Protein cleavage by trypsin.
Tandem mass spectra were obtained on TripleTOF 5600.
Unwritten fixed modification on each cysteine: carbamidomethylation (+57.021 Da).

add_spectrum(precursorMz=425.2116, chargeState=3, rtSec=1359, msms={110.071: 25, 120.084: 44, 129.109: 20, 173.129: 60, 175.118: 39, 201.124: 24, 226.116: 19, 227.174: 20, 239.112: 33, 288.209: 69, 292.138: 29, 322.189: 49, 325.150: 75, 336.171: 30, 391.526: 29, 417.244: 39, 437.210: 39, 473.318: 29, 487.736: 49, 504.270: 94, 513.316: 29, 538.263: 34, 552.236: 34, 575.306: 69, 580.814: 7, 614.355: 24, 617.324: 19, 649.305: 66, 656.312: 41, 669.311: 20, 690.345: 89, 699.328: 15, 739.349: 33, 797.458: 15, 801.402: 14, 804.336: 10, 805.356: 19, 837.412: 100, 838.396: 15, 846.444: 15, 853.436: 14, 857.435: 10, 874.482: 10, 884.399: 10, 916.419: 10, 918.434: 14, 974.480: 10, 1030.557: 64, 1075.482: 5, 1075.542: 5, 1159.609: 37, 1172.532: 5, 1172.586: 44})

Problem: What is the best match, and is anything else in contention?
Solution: TPTHFDASELR
Estimated confidence: 99%

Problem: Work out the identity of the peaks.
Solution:
Imm-H: 110.07
y1: 175.12
y10^3: 391.53
y3: 417.24
b4: 437.21
y8^2: 487.74
y4: 504.27
y9^2: 538.26
y5: 575.31
y6: 690.35
y7: 837.41
y8: 974.48
y10: 1172.59